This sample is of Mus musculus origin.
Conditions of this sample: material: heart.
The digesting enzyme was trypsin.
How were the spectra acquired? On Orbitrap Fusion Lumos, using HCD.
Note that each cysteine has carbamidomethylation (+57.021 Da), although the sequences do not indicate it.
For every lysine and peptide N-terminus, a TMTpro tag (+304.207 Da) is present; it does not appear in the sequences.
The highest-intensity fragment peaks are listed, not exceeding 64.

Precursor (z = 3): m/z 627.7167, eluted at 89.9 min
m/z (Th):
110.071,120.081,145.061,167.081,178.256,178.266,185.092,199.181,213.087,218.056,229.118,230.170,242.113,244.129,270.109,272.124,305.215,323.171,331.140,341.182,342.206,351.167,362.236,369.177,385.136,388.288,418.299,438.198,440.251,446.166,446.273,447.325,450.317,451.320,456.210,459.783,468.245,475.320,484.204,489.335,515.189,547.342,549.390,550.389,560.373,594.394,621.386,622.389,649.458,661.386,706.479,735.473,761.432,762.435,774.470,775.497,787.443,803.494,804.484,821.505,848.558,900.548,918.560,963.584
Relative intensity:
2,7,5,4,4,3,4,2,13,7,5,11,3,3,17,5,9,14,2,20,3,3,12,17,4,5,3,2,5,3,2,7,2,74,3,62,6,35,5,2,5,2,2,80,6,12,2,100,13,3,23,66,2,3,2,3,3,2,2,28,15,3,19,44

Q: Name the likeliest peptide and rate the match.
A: GLFIIDPN[+0.9840]GVVK (high, 99%)

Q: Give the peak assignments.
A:
imm F	120.081
DP-CO internal	185.092
DP internal	213.087
ID internal	229.118
PN[+0.9840]G internal	270.109
N[+0.9840]GV internal	272.124
tag ion	305.215
b_1	362.236
PN[+0.9840]GV internal	369.177
DPN[+0.9840]G internal	385.136
a_2	447.325
y_1	451.320
y_6²⁺	459.783
PN[+0.9840]GVV internal	468.245
b_2	475.320
y_2	550.389
a_3	594.394
b_3	622.389
y_3	649.458
y_4	706.479
b_4	735.473
y_5-NH3	804.484
y_5	821.505
b_5	848.558
y_6	918.560
b_6	963.584

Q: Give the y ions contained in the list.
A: y1, y2, y3, y4, y5 and y6.